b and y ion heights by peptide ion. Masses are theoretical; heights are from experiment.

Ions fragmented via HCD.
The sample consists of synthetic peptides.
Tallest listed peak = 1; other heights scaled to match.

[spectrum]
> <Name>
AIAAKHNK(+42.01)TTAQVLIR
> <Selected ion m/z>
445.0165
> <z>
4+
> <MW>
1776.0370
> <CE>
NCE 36
175.119: 0.48 y1
185.128: 0.36 b2
201.147: 0.05 y3++
256.166: 0.12 b3
288.203: 0.53 y2
327.203: 0.02 b4
401.287: 1.00 y3
489.280: 0.02 b9++
500.355: 0.59 y4
539.804: 0.05 b10++
575.322: 0.05 b11++
628.414: 0.14 y5
639.352: 0.02 b12++
699.451: 0.03 y6
706.399: 0.04 b7

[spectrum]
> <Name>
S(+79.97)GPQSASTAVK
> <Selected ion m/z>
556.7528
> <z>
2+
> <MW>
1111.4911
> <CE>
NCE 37
147.113: 0.59 y1
246.181: 0.31 y2
317.218: 0.17 y3
322.080: 0.01 b3
418.266: 0.14 y4
444.743: 0.30 y9++
473.254: 0.02 y10++
505.298: 0.26 y5
576.335: 0.29 y6
663.367: 0.76 y7
791.426: 1.00 y8
888.479: 0.06 y9
945.500: 0.08 y10

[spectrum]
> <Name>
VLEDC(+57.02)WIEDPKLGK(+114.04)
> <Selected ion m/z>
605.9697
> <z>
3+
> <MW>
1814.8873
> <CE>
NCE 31
213.160: 0.35 b2
261.156: 0.11 y1
318.177: 0.11 y2
328.708: 0.17 y5++
342.202: 0.04 b3
386.222: 0.02 y6++
431.261: 0.10 y3
457.229: 0.04 b4
559.356: 0.05 y4
617.260: 0.07 b5
656.409: 1.00 y5
680.340: 0.04 y10++
737.853: 0.01 y11++
771.436: 0.19 y6
802.375: 0.08 y12++
803.339: 0.16 b6
858.917: 0.03 y13++
900.479: 0.37 y7
916.423: 0.03 b7
1013.563: 0.21 y8
1160.493: 0.02 b9
1199.642: 0.07 y9

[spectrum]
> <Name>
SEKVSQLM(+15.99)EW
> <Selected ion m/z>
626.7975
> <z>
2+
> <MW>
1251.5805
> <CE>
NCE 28
205.097: 1.00 y1
217.082: 0.34 b2
330.172: 0.06 b6++
334.140: 0.49 y2
345.177: 0.26 b3
386.714: 0.17 b7++
444.245: 0.75 b4
460.231: 0.26 b8++
481.175: 0.75 y3
524.753: 0.13 b9++
531.277: 0.32 b5
594.259: 0.38 y4
659.336: 0.55 b6
722.318: 0.09 y5
772.420: 0.77 b7
809.350: 0.15 y6
908.418: 0.11 y7
919.455: 0.74 b8
1036.513: 0.36 y8
1048.498: 0.94 b9

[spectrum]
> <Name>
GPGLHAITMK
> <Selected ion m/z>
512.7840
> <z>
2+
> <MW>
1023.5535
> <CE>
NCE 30
147.113: 0.75 y1
155.081: 0.29 b2
212.103: 0.50 b3
278.153: 0.34 y2
325.187: 0.16 b4
350.694: 0.22 y6++
374.211: 0.04 b8++
379.201: 0.45 y3
407.236: 0.15 y7++
435.747: 0.22 y8++
462.246: 0.26 b5
484.273: 0.74 y9++
492.285: 0.26 y4
533.283: 0.24 b6
563.322: 0.47 y5
646.367: 0.25 b7
700.381: 1.00 y6
747.415: 0.41 b8
813.465: 0.14 y7
870.487: 0.50 y8
878.455: 0.37 b9

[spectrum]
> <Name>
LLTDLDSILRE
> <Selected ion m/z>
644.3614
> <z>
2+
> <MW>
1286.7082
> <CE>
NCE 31
227.175: 0.50 b2
304.162: 0.10 y2
328.223: 0.09 b3
417.246: 0.08 y3
443.250: 0.12 b4
530.330: 0.06 y4
531.277: 0.02 y9++
556.334: 0.02 b5
570.835: 0.01 b10++
587.819: 0.03 y10++
617.362: 0.30 y5
671.361: 0.01 b6
732.389: 0.43 y6
758.393: 0.02 b7
845.473: 0.28 y7
960.500: 0.30 y8
1061.547: 1.00 y9
1174.631: 0.09 y10

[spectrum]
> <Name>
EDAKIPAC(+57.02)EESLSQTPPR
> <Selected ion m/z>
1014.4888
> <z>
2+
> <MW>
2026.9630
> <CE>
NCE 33
175.119: 0.01 y1
245.077: 0.05 b2
316.114: 0.14 b3
369.224: 0.12 y3
444.209: 0.25 b4
470.272: 0.04 y4
557.293: 0.60 b5
685.363: 0.05 y6
736.346: 0.07 y13++
792.888: 0.03 y14++
798.447: 0.01 y7
856.935: 0.03 y15++
885.479: 0.06 y8
892.454: 0.06 y16++
1143.564: 0.03 y10
1303.595: 0.03 y11
1374.632: 0.04 y12
1471.685: 1.00 y13
1584.769: 0.04 y14

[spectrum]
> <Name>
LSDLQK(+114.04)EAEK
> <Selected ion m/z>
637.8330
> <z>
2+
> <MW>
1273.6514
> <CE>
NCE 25
147.113: 0.20 y1
201.123: 0.29 b2
276.155: 0.15 y2
316.150: 0.55 b3
347.193: 0.22 y3
423.719: 0.04 y6++
429.234: 0.18 b4
476.235: 0.31 y4
480.261: 0.19 y7++
537.775: 0.64 y8++
557.293: 0.15 b5
581.291: 1.00 y9++
718.373: 0.79 y5
799.431: 0.12 b6
846.432: 0.76 y6
928.473: 0.13 b7
959.516: 0.38 y7
999.511: 0.10 b8
1074.543: 0.62 y8
1128.553: 0.20 b9
1161.575: 0.39 y9

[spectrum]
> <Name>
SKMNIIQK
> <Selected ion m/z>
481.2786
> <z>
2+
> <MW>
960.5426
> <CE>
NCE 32
147.113: 0.37 y1
216.134: 0.41 b2
275.171: 0.28 y2
347.175: 0.12 b3
388.255: 0.24 y3
437.763: 0.21 y7++
461.218: 0.05 b4
501.340: 0.08 y4
574.302: 0.17 b5
615.382: 0.28 y5
687.386: 0.11 b6
746.423: 1.00 y6
815.444: 0.04 b7
874.518: 0.01 y7

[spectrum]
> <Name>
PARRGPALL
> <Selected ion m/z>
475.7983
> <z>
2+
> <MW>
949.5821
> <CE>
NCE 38
132.102: 1.00 y1
169.097: 0.37 b2
241.153: 0.17 b4++
245.186: 0.57 y2
269.664: 0.20 b5++
318.190: 0.17 b6++
325.198: 0.23 b3
353.709: 0.73 b7++
391.753: 0.13 y7++
410.251: 0.43 b8++
427.272: 0.23 y8++
481.299: 0.20 b4
626.398: 0.27 y6